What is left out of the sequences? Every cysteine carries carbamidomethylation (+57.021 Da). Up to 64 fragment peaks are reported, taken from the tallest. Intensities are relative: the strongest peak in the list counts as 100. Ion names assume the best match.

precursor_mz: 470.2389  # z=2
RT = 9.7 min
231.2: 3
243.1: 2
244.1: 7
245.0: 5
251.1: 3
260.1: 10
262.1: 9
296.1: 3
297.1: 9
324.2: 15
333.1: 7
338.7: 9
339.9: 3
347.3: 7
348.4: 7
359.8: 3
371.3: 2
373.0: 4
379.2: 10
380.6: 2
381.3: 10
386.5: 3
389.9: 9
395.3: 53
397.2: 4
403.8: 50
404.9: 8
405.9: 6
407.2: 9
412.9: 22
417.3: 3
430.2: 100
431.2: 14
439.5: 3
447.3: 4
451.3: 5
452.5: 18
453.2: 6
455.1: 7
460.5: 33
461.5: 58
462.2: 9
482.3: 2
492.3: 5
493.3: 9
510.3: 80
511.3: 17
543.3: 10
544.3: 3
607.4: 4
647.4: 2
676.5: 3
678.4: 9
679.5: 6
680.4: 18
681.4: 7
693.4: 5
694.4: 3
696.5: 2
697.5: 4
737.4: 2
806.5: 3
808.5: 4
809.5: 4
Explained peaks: 262.1 -> y2 +QD, 333.1 -> y3 +A, 430.2 -> y4 +P, 543.3 -> y5 +L, 680.4 -> y6 +H, 808.5 -> y7 +K, 260.1 -> b2 +MK, 397.2 -> b3 +H, 510.3 -> b4 +L, 607.4 -> b5 +P, 678.4 -> b6 +A, 806.5 -> b7 +Q, 403.8 -> b7++, 244.1 -> y2-H2O, 243.1 -> b2-NH3, 379.2 -> b3-H2O, 492.3 -> b4-H2O, 493.3 -> b4-NH3, 482.3 -> a4, 461.5 -> parent-H2O++, 431.2 -> y4 iso1, 511.3 -> b4 iso1, 544.3 -> y5 iso1, 681.4 -> y6 iso1
Rank 1: MKHLPAQD
Probability: 0.99
Modified residues: none | Theoretical neutral mass: 938.4644 Da | Intensity explained: 59% | Measured neutral mass: 938.463 Da | Specificity: one end was not made by the enzyme

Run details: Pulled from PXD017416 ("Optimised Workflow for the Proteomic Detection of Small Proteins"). The sample was sourced from Bacillus subtilis subsp. subtilis str. 168. It compares small protein enrichment on small-pore solid phase material, alternative proteases to trypsin (Lys-C, Arg-C, chymotrypsin) and a proteogenomic search database, and applies the protocol to cells grown under 14 conditions. The protease here was trypsin. For these spectra the fragmentation method was CID. Low-resolution MS/MS; allow 0.5 m/z on fragment masses.